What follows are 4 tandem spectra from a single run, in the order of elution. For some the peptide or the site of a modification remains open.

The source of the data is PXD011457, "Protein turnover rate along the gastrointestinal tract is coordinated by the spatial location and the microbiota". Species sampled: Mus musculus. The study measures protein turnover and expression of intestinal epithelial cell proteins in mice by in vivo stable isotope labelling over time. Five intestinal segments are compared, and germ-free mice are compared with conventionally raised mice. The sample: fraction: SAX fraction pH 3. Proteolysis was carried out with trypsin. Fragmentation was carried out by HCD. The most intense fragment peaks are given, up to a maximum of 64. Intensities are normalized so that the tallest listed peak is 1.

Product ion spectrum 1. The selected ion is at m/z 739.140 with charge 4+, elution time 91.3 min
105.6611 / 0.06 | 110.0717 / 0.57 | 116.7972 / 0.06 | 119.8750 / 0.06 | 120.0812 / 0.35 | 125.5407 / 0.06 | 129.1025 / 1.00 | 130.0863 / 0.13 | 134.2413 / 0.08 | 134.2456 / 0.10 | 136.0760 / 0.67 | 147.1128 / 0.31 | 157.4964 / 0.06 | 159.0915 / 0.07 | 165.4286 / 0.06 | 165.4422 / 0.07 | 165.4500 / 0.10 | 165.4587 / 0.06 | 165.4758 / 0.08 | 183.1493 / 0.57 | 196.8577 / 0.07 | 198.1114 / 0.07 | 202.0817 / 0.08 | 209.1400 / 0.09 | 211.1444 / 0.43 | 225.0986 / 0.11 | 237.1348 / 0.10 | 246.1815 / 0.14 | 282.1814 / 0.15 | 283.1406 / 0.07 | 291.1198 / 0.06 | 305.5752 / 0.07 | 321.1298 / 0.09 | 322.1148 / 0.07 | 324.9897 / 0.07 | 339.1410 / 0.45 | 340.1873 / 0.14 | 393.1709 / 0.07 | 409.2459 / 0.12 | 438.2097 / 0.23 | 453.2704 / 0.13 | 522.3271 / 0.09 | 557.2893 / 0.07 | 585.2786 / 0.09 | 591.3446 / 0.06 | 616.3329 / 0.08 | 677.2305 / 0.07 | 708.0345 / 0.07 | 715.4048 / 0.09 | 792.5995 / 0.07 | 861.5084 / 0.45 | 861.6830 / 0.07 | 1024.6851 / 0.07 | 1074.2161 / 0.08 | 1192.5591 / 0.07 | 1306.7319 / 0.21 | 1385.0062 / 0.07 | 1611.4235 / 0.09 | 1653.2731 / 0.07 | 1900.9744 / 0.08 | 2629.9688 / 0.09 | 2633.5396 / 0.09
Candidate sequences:
1) NSHVFFATAKDENGKPLAYPLEIYVK picked at isotope +2 (85%)
Calculated monoisotopic mass: 2950.5229 Da
Explained intensity: 71%
Ions assigned:
105.6611 / 0.06 "n/a" | 110.0717 / 0.57 "Imm-H" | 116.7972 / 0.06 "n/a" | 119.8750 / 0.06 "n/a" | 120.0812 / 0.35 "Imm-F" | 125.5407 / 0.06 "n/a" | 129.1025 / 1.00 "y1-H2O" | 130.0863 / 0.13 "y1-NH3" | 134.2413 / 0.08 "n/a" | 134.2456 / 0.10 "n/a" | 136.0760 / 0.67 "Imm-Y" | 147.1128 / 0.31 "y1" | 157.4964 / 0.06 "n/a" | 159.0915 / 0.07 "n/a" | 165.4286 / 0.06 "n/a" | 165.4422 / 0.07 "n/a" | 165.4500 / 0.10 "n/a" | 165.4587 / 0.06 "n/a" | 165.4758 / 0.08 "n/a" | 183.1493 / 0.57 "int PL-CO" | 196.8577 / 0.07 "n/a" | 198.1114 / 0.07 "n/a" | 202.0817 / 0.08 "b2" | 209.1400 / 0.09 "int HV-CO" | 211.1444 / 0.43 "int PL" | 225.0986 / 0.11 "int SH" | 237.1348 / 0.10 "int HV" | 246.1815 / 0.14 "y2" | 282.1814 / 0.15 "int PLA" | 283.1406 / 0.07 "n/a" | 291.1198 / 0.06 "n/a" | 305.5752 / 0.07 "n/a" | 321.1298 / 0.09 "b3-H2O" | 322.1148 / 0.07 "b3-NH3" | 324.9897 / 0.07 "n/a" | 339.1410 / 0.45 "b3" | 340.1873 / 0.14 "int PLE" | 393.1709 / 0.07 "n/a" | 409.2459 / 0.12 "y3" | 438.2097 / 0.23 "b4" | 453.2704 / 0.13 "int PLEI" | 522.3271 / 0.09 "y4" | 557.2893 / 0.07 "n/a" | 585.2786 / 0.09 "b5" | 591.3446 / 0.06 "n/a" | 616.3329 / 0.08 "int PLEIY" | 677.2305 / 0.07 "n/a" | 708.0345 / 0.07 "n/a" | 715.4048 / 0.09 "int PLEIYV" | 792.5995 / 0.07 "n/a" | 861.5084 / 0.45 "y7" | 861.6830 / 0.07 "n/a" | 1024.6851 / 0.07 "n/a" | 1074.2161 / 0.08 "n/a" | 1192.5591 / 0.07 "n/a" | 1306.7319 / 0.21 "n/a" | 1385.0062 / 0.07 "n/a" | 1611.4235 / 0.09 "n/a" | 1653.2731 / 0.07 "n/a" | 1900.9744 / 0.08 "n/a" | 2629.9688 / 0.09 "n/a" | 2633.5396 / 0.09 "n/a"

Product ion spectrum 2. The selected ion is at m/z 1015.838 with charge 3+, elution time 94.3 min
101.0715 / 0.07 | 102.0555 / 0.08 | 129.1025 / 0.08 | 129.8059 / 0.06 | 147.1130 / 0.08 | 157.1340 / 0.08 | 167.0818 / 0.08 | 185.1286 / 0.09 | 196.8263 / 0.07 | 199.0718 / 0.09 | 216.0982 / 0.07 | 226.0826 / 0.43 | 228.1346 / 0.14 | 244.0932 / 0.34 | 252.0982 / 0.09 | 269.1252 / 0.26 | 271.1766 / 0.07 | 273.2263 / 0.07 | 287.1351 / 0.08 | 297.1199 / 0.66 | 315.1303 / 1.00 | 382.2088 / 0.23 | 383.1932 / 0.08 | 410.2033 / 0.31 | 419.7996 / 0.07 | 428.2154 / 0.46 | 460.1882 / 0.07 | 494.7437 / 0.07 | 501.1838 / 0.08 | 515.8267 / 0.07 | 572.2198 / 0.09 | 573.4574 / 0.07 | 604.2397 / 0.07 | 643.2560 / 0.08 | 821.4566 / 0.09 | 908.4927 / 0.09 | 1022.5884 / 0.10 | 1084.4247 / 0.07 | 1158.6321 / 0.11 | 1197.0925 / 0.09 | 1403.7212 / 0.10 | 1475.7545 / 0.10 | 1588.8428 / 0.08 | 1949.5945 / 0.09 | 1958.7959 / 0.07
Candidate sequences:
1) ENALVQMADASQAQLAMNHLSGQRLYGK picked at isotope +1 (40%)
2) ENALVQMADASQAQLAMN(+0.98)HLSGQRLYGK (35%)
3) ENALVQMADASQAQ(+0.98)LAMNHLSGQRLYGK (5%)
4) ENALVQMADASQ(+0.98)AQLAMNHLSGQRLYGK (5%)
The extra dalton could be deamidation or an isotope peak.
Ions assigned, taking the likeliest candidate:
101.0715 / 0.07 "Imm-Q" | 102.0555 / 0.08 "a1" | 129.1025 / 0.08 "y1-H2O" | 129.8059 / 0.06 "n/a" | 147.1130 / 0.08 "y1" | 157.1340 / 0.08 "int AL-CO" | 167.0818 / 0.08 "n/a" | 185.1286 / 0.09 "int AL" | 196.8263 / 0.07 "n/a" | 199.0718 / 0.09 "n/a" | 216.0982 / 0.07 "a2" | 226.0826 / 0.43 "b2-H2O" | 228.1346 / 0.14 "int VQ" | 244.0932 / 0.34 "b2" | 252.0982 / 0.09 "n/a" | 269.1252 / 0.26 "n/a" | 271.1766 / 0.07 "n/a" | 273.2263 / 0.07 "n/a" | 287.1351 / 0.08 "a3" | 297.1199 / 0.66 "b3-H2O" | 315.1303 / 1.00 "b3" | 382.2088 / 0.23 "n/a" | 383.1932 / 0.08 "n/a" | 410.2033 / 0.31 "b4-H2O" | 419.7996 / 0.07 "n/a" | 428.2154 / 0.46 "b4" | 460.1882 / 0.07 "n/a" | 494.7437 / 0.07 "n/a" | 501.1838 / 0.08 "n/a" | 515.8267 / 0.07 "n/a" | 572.2198 / 0.09 "n/a" | 573.4574 / 0.07 "n/a" | 604.2397 / 0.07 "n/a" | 643.2560 / 0.08 "n/a" | 821.4566 / 0.09 "y7" | 908.4927 / 0.09 "y8" | 1022.5884 / 0.10 "n/a" | 1084.4247 / 0.07 "n/a" | 1158.6321 / 0.11 "y10" | 1197.0925 / 0.09 "n/a" | 1403.7212 / 0.10 "y12" | 1475.7545 / 0.10 "n/a" | 1588.8428 / 0.08 "n/a" | 1949.5945 / 0.09 "n/a" | 1958.7959 / 0.07 "n/a"

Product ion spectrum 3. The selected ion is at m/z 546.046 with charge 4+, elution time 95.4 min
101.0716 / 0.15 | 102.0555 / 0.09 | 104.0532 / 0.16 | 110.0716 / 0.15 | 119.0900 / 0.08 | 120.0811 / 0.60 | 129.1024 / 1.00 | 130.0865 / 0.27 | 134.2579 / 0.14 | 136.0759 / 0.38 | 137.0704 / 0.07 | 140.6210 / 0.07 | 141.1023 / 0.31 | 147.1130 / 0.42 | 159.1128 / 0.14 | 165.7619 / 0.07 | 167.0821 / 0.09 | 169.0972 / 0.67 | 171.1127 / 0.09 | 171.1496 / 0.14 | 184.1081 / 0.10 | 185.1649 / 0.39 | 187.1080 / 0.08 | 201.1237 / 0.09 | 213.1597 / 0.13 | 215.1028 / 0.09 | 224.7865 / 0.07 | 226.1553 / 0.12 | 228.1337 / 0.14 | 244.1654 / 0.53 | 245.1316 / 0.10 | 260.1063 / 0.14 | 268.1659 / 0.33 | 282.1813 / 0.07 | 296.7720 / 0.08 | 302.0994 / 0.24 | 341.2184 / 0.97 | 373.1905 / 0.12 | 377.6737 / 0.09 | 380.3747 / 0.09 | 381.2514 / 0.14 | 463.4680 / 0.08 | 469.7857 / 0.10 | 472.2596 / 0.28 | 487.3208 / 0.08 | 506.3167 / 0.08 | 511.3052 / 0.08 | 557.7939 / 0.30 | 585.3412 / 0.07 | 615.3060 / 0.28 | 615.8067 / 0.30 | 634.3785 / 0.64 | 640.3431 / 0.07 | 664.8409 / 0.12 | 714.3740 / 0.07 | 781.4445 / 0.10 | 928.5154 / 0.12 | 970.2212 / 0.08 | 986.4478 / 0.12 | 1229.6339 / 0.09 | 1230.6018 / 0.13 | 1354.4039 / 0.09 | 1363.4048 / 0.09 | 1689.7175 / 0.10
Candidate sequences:
1) LVQMIPAVVDGEFFPRHPK picked at isotope +1 (99%)
Calculated monoisotopic mass: 2179.1612 Da
Explained intensity: 77%
Ions assigned:
101.0716 / 0.15 "Imm-Q" | 102.0555 / 0.09 "Imm-E" | 104.0532 / 0.16 "Imm-M" | 110.0716 / 0.15 "Imm-H" | 119.0900 / 0.08 "n/a" | 120.0811 / 0.60 "Imm-F" | 129.1024 / 1.00 "y1-H2O" | 130.0865 / 0.27 "y1-NH3" | 134.2579 / 0.14 "n/a" | 136.0759 / 0.38 "n/a" | 137.0704 / 0.07 "n/a" | 140.6210 / 0.07 "n/a" | 141.1023 / 0.31 "int PA-CO" | 147.1130 / 0.42 "y1" | 159.1128 / 0.14 "n/a" | 165.7619 / 0.07 "n/a" | 167.0821 / 0.09 "n/a" | 169.0972 / 0.67 "int PA" | 171.1127 / 0.09 "int AV" | 171.1496 / 0.14 "n/a" | 184.1081 / 0.10 "n/a" | 185.1649 / 0.39 "a2" | 187.1080 / 0.08 "int VD-CO" | 201.1237 / 0.09 "n/a" | 213.1597 / 0.13 "b2" | 215.1028 / 0.09 "int VD" | 224.7865 / 0.07 "n/a" | 226.1553 / 0.12 "y2-H2O" | 228.1337 / 0.14 "int VQ" | 244.1654 / 0.53 "y2" | 245.1316 / 0.10 "int MI" | 260.1063 / 0.14 "int QM" | 268.1659 / 0.33 "int PAV" | 282.1813 / 0.07 "int IPA" | 296.7720 / 0.08 "n/a" | 302.0994 / 0.24 "int DGE" | 341.2184 / 0.97 "b3" | 373.1905 / 0.12 "int QMI" | 377.6737 / 0.09 "n/a" | 380.3747 / 0.09 "n/a" | 381.2514 / 0.14 "int IPAV" | 463.4680 / 0.08 "n/a" | 469.7857 / 0.10 "n/a" | 472.2596 / 0.28 "b4" | 487.3208 / 0.08 "n/a" | 506.3167 / 0.08 "n/a" | 511.3052 / 0.08 "n/a" | 557.7939 / 0.30 "y9^2" | 585.3412 / 0.07 "b5" | 615.3060 / 0.28 "y10^2" | 615.8067 / 0.30 "y10^2+i" | 634.3785 / 0.64 "y5" | 640.3431 / 0.07 "n/a" | 664.8409 / 0.12 "y11^2" | 714.3740 / 0.07 "y12^2" | 781.4445 / 0.10 "y6" | 928.5154 / 0.12 "y7" | 970.2212 / 0.08 "n/a" | 986.4478 / 0.12 "n/a" | 1229.6339 / 0.09 "n/a" | 1230.6018 / 0.13 "n/a" | 1354.4039 / 0.09 "n/a" | 1363.4048 / 0.09 "n/a" | 1689.7175 / 0.10 "n/a"

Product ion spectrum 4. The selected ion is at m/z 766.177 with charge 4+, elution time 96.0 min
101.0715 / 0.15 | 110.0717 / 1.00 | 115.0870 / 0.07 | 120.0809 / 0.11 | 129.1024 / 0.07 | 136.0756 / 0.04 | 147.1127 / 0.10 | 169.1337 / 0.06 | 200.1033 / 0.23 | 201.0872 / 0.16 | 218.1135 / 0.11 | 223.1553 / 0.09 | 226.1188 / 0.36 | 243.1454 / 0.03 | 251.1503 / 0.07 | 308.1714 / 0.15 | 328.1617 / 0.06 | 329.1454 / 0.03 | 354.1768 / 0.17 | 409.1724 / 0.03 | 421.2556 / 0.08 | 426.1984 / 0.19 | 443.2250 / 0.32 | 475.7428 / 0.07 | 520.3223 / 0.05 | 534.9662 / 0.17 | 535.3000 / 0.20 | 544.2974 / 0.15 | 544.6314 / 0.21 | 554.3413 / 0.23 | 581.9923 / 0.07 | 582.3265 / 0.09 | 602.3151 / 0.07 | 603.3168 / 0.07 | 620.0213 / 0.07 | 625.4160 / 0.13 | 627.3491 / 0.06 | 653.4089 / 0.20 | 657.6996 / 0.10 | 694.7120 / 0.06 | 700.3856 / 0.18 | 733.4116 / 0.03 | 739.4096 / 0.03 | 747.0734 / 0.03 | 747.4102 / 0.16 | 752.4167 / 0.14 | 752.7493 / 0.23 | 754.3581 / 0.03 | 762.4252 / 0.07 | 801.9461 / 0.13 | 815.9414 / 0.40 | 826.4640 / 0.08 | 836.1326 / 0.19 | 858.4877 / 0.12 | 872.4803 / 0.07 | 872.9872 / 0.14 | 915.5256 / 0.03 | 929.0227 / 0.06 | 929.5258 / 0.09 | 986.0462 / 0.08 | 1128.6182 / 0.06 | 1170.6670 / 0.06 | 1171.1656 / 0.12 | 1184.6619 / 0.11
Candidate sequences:
1) RGIINVPVGSERQSHILNQVGIHIPQQA picked at isotope +1 (90%)
Calculated monoisotopic mass: 3059.6741 Da
Explained intensity: 72%
Ions assigned:
101.0715 / 0.15 "Imm-Q" | 110.0717 / 1.00 "Imm-H" | 115.0870 / 0.07 "n/a" | 120.0809 / 0.11 "n/a" | 129.1024 / 0.07 "n/a" | 136.0756 / 0.04 "n/a" | 147.1127 / 0.10 "n/a" | 169.1337 / 0.06 "n/a" | 200.1033 / 0.23 "y2-H2O" | 201.0872 / 0.16 "y2-NH3" | 218.1135 / 0.11 "y2" | 223.1553 / 0.09 "int HI-CO" | 226.1188 / 0.36 "int PQ" | 243.1454 / 0.03 "n/a" | 251.1503 / 0.07 "int HI" | 308.1714 / 0.15 "int GIH" | 328.1617 / 0.06 "y3-H2O" | 329.1454 / 0.03 "y3-NH3" | 354.1768 / 0.17 "int PQQ" | 409.1724 / 0.03 "n/a" | 421.2556 / 0.08 "int GIHI" | 426.1984 / 0.19 "y4-NH3" | 443.2250 / 0.32 "y4" | 475.7428 / 0.07 "n/a" | 520.3223 / 0.05 "n/a" | 534.9662 / 0.17 "n/a" | 535.3000 / 0.20 "n/a" | 544.2974 / 0.15 "b15^3" | 544.6314 / 0.21 "b15^3+i" | 554.3413 / 0.23 "b5" | 581.9923 / 0.07 "b16^3" | 582.3265 / 0.09 "b16^3+i" | 602.3151 / 0.07 "n/a" | 603.3168 / 0.07 "n/a" | 620.0213 / 0.07 "n/a" | 625.4160 / 0.13 "a6" | 627.3491 / 0.06 "n/a" | 653.4089 / 0.20 "b6" | 657.6996 / 0.10 "b18^3" | 694.7120 / 0.06 "n/a" | 700.3856 / 0.18 "b19^3" | 733.4116 / 0.03 "b20^3" | 739.4096 / 0.03 "n/a" | 747.0734 / 0.03 "n/a" | 747.4102 / 0.16 "b14^2" | 752.4167 / 0.14 "b21^3" | 752.7493 / 0.23 "b21^3+i" | 754.3581 / 0.03 "n/a" | 762.4252 / 0.07 "n/a" | 801.9461 / 0.13 "n/a" | 815.9414 / 0.40 "b15^2" | 826.4640 / 0.08 "n/a" | 836.1326 / 0.19 "n/a" | 858.4877 / 0.12 "n/a" | 872.4803 / 0.07 "b16^2" | 872.9872 / 0.14 "b16^2+i" | 915.5256 / 0.03 "n/a" | 929.0227 / 0.06 "b17^2" | 929.5258 / 0.09 "b17^2+i" | 986.0462 / 0.08 "b18^2" | 1128.6182 / 0.06 "n/a" | 1170.6670 / 0.06 "n/a" | 1171.1656 / 0.12 "n/a" | 1184.6619 / 0.11 "b22^2"